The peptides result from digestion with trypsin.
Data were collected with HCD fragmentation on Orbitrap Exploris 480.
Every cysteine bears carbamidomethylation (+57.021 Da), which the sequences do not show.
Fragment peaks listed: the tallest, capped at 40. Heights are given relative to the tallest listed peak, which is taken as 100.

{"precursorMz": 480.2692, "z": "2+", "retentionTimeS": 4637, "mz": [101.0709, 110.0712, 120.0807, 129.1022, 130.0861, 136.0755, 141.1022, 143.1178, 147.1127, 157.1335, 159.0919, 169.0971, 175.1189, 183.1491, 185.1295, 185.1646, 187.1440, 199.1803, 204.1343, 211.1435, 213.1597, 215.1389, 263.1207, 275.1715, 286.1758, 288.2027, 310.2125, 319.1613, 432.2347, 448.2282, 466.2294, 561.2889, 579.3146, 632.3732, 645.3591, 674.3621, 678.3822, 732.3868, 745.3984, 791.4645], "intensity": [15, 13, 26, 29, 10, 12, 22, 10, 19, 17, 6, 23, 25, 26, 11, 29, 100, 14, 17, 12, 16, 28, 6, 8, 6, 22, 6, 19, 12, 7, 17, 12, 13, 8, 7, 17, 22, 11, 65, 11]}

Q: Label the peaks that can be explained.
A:
187.1440  a2
745.3984  y6
215.1389  b2
175.1189  y1
674.3621  y5
432.2347  y3
286.1758  b3
159.0919  imm. W

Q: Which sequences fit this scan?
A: TLALEWAR
Match confidence: 0.99

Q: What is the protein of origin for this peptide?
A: Short-chain dehydrogenase/reductase SDR (Rmet_4614, Q1LEF0), residues 167 to 174.

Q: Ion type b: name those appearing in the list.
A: b2 and b3.

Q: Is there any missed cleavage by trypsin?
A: None were missed.

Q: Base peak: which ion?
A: The annotation at m/z 187.1440 is a2, which stands for the first 2 residues (TL), charge 1+, minus CO.